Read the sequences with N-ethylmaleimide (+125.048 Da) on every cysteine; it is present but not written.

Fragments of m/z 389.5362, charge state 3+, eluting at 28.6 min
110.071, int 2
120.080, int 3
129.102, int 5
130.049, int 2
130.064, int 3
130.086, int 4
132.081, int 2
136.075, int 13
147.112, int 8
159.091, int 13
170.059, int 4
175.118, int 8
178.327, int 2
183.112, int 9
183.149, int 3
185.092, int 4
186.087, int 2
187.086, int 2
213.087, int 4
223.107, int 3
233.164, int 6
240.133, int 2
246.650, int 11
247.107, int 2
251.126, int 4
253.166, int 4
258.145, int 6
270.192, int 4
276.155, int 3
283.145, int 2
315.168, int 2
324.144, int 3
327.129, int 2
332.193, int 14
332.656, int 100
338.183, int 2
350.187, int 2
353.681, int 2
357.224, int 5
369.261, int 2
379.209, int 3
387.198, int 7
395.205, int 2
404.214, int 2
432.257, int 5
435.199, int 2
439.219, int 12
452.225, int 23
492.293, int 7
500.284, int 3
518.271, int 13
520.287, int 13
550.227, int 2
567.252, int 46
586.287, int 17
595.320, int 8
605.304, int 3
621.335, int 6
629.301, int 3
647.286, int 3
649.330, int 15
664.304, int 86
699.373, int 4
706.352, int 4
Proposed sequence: LRSYEWGQK (firm)
Modified residues: none
Calculated monoisotopic mass: 1165.5880 Da
Bond coverage: 6 of 8
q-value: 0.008
Residues whose order the peaks leave open: L1-R2, G7-Q8
Ions assigned: 147.112: y1; 332.193: y3; 518.271: y4; 270.192: b2; 357.224: b3; 520.287: b4; 649.330: b5; 129.102: y1-H2O; 130.086: y1-NH3; 258.145: y2-NH3; 315.168: y3-NH3; 251.126: y4-NH3^2; 629.301: y5-H2O; 253.166: b2-NH3; 492.293: a4; 621.335: a5; 136.075: immonium Y; 159.091: immonium W

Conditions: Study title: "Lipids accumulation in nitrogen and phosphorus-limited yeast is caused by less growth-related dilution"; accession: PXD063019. The study covers Yarrowia lipolytica and Rhodotorula toruloides. Recorded for this sample: strain: IFO0880; material: cells; method: label-free data-dependent acquisition, Orbitrap Fusion Lumos. Protein cleavage by trypsin. The peptide ions were fragmented by HCD.